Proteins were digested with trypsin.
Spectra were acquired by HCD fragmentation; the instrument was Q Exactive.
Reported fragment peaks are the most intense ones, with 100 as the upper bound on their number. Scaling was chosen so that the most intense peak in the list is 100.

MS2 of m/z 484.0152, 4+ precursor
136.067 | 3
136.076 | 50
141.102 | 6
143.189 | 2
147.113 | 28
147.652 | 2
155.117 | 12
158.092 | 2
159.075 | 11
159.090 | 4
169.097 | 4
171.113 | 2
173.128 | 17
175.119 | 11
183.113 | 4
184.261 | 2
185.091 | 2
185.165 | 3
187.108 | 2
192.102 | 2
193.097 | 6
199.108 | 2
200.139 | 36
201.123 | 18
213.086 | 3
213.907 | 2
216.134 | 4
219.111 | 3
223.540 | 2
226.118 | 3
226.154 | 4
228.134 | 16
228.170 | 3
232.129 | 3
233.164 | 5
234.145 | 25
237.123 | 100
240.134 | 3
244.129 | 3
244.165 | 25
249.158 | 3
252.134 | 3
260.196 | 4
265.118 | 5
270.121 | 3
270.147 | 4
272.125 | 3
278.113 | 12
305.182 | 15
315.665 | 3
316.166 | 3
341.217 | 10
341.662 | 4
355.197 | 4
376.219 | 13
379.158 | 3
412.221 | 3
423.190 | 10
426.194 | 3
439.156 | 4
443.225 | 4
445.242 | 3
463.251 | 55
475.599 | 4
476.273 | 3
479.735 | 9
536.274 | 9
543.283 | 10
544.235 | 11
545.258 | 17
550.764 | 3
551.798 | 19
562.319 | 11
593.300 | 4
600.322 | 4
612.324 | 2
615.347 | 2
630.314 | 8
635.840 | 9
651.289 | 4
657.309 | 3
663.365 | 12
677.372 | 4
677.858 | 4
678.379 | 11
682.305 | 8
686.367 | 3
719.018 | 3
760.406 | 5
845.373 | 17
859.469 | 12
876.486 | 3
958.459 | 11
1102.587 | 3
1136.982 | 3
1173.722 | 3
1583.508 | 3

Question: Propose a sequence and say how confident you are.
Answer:
1. KGEQFGIVKDPATVSAASK	almost certain, 99%

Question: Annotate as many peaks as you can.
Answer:
463.251 y5
147.113 y1
234.145 y2
551.798 b10++
305.182 y3
376.219 y4
663.365 y7
859.469 b8
562.319 y6
543.283 b10-NH3++
635.840 b12++
169.097 b2-NH3
216.134 y2-H2O
677.858 b13-NH3++
600.322 b11++
270.147 int(PAT)
443.225 b4
252.134 int(PAT-H2O)
686.367 b13++
426.194 b4-NH3
445.242 y5-H2O
412.221 int(KDPA)
1102.587 b10
232.129 y5++